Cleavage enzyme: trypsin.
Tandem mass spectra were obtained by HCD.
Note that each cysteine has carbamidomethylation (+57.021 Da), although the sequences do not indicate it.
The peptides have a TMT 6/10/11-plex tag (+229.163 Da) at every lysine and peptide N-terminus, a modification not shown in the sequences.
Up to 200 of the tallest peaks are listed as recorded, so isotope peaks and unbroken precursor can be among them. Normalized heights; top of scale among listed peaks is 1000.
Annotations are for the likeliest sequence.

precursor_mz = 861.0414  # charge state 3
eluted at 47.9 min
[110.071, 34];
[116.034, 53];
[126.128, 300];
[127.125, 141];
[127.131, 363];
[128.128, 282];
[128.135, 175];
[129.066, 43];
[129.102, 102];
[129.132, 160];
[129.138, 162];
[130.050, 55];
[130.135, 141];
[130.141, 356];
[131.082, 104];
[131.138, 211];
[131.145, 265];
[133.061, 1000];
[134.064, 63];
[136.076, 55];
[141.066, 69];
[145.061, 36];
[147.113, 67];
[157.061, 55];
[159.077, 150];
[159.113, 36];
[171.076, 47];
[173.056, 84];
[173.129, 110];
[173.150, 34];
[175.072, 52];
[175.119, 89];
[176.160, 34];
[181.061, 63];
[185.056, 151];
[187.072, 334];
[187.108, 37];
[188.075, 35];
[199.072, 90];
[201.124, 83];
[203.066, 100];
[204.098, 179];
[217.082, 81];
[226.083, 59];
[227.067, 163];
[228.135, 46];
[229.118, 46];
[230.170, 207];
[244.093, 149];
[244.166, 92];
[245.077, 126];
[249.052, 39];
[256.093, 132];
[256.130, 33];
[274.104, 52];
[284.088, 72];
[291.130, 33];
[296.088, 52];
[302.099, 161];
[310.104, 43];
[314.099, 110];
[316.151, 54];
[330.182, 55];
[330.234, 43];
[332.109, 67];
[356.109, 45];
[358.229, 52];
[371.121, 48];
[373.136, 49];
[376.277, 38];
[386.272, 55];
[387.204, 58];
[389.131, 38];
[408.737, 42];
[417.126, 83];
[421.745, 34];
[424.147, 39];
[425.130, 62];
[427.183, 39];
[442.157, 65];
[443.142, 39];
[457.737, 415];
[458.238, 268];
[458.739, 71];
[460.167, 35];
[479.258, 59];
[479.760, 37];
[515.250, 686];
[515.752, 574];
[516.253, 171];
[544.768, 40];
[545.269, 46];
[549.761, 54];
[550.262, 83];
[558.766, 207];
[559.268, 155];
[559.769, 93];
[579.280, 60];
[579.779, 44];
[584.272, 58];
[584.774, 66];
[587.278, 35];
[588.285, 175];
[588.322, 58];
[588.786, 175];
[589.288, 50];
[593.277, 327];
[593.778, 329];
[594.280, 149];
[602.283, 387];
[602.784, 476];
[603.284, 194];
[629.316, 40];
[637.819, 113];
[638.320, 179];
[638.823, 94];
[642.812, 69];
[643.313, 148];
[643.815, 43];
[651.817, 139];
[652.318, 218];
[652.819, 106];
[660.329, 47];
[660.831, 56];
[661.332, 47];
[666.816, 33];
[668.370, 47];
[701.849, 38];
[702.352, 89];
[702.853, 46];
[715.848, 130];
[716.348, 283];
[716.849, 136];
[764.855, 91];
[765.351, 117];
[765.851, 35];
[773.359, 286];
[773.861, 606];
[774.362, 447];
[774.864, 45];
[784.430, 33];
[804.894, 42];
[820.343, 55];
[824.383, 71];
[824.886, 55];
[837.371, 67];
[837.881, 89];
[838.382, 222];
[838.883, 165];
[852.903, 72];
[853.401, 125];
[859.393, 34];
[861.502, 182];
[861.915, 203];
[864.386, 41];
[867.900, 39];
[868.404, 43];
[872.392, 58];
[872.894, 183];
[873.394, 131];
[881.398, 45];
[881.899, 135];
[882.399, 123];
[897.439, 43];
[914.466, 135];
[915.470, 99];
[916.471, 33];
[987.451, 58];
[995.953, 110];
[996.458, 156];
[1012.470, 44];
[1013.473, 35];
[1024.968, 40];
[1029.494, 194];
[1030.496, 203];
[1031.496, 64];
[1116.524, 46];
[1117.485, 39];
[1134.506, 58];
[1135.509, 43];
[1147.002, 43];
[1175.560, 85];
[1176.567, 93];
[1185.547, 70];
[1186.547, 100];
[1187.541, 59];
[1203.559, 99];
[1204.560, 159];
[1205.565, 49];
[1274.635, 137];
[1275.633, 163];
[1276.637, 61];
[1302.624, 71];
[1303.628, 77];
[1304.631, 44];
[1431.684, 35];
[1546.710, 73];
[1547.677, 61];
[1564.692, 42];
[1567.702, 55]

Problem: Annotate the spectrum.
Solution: 133.061 y1 | 204.098 y2 | 291.130 y3 | 386.272 b1 | 914.466 b9 | 457.737 b9(2+) | 1029.494 b10 | 515.250 b10(2+) | 1116.524 b11 | 558.766 b11(2+) | 1203.559 b12 | 602.283 b12(2+) | 1302.624 b13 | 651.817 b13(2+) | 715.848 b14(2+) | 773.359 b15(2+) | 837.881 b16(2+) | 881.398 b17(2+) | 116.034 y1-NH3 | 187.072 y2-NH3 | 274.104 y3-NH3 | 389.131 y4-NH3 | 668.370 b6-NH3 | 897.439 b9-NH3 | 1012.470 b10-NH3 | 549.761 b11-H2O(2+) | 1185.547 b12-H2O | 593.277 b12-H2O(2+) | 642.812 b13-H2O(2+) | 872.392 b17-H2O(2+) | 1175.560 a12 | 1274.635 a13 | 129.066 internal AG | 131.082 internal SA-CO | 141.066 internal SA-H2O | 145.061 internal GD-CO | 157.061 internal SS-H2O | 159.077 internal SA | 159.113 internal SV-CO | 173.056 internal GD | 173.129 internal SL-CO | 175.072 internal SS | 185.056 internal DS-H2O | 187.108 internal SV | 199.072 internal ES-H2O | 201.124 internal SL | 203.066 internal DS | 217.082 internal ES | 227.067 internal DE-H2O | 228.135 internal VQ | 229.118 internal LD | 244.093 internal QD | 245.077 internal DE | 284.088 internal DGE-H2O | 302.099 internal DGE | 314.099 internal DES-H2O | 316.151 internal SLD | 332.109 internal DES | 373.136 internal QDE | 417.126 internal DGED | 460.167 internal QDES | 230.170 intact tag | 126.128 reporter ion | 127.125 reporter ion | 127.131 reporter ion | 128.128 reporter ion | 128.135 reporter ion | 129.132 reporter ion | 129.138 reporter ion | 130.135 reporter ion | 130.141 reporter ion | 131.138 reporter ion | 131.145 reporter ion | 134.064 y1 M+1 | 188.075 y2-NH3 M+1 | 458.238 b9(2+) M+1 | 458.739 b9(2+) M+2 | 515.752 b10(2+) M+1 | 516.253 b10(2+) M+2 | 559.268 b11(2+) M+1 | 559.769 b11(2+) M+2 | 593.778 b12-H2O(2+) M+1 | 594.280 b12-H2O(2+) M+2 | 602.784 b12(2+) M+1 | 603.284 b12(2+) M+2 | 652.318 b13(2+) M+1 | 652.819 b13(2+) M+2 | 915.470 b9 M+1 | 916.471 b9 M+2 | 1013.473 b10-NH3 M+1 | 1030.496 b10 M+1 | 1031.496 b10 M+2 | 1176.567 a12 M+1 | 1186.547 b12-H2O M+1 | 1187.541 b12-H2O M+2 | 1275.633 a13 M+1 | 1276.637 a13 M+2 | 1303.628 b13 M+1 | 1304.631 b13 M+2

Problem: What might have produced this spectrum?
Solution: RAGGGGGGDDSSVQDESLDGEDSAN
Posterior probability: 99%

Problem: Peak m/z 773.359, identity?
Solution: At m/z 773.359: b15(2+), corresponding to the first 15 residues (RAGGGGGGDDSSVQD), charge 2+.